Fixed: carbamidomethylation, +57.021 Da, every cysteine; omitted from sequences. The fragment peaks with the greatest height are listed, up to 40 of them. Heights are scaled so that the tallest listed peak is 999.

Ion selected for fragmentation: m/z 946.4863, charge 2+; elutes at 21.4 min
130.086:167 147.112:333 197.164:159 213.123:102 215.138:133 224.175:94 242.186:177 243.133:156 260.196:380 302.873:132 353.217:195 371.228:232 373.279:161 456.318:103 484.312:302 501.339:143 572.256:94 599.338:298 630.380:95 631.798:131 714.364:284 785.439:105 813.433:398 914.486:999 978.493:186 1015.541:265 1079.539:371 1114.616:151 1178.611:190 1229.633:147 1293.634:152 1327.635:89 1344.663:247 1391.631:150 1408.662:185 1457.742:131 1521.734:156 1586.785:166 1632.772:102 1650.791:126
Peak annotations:
147.112	y1
260.196	y2
373.279	y3
501.339	y4
630.380	y5
978.493	y8
1079.539	y9
1178.611	y10
1293.634	y11
1408.662	y12
1521.734	y13
1650.791	y14
242.186	b2
371.228	b3
484.312	b4
599.338	b5
714.364	b6
813.433	b7
914.486	b8
631.798	b11²⁺
1391.631	b12
1632.772	b14
130.086	y1-NH3
1015.541	y9-CH4SO
1229.633	y11-CH4SO
1344.663	y12-CH4SO
1457.742	y13-CH4SO
1586.785	y14-CH4SO
224.175	b2-H2O
353.217	b3-H2O
1327.635	b12-CH4SO
456.318	a4
785.439	a7
215.138	int LE-CO
243.133	int LE
Best match: KLELDDVTSNM[+15.9949]EQIIK
Certainty: very strong
Monoisotopic mass: 1890.9608 Da
Precursor mass error: -1.5 ppm
Cleavages seen: 12 of 15
Specificity: one end was not made by the enzyme
Residues the ladder does not order: K1-L2, S9-M11

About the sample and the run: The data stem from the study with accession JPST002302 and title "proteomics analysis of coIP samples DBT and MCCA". Species of origin: Mus musculus. Experimental condition: genotype: wild type; treatment: anti-MCCA antibody pull-down. Proteins were cut into peptides with trypsin. Measured on Q Exactive (HCD).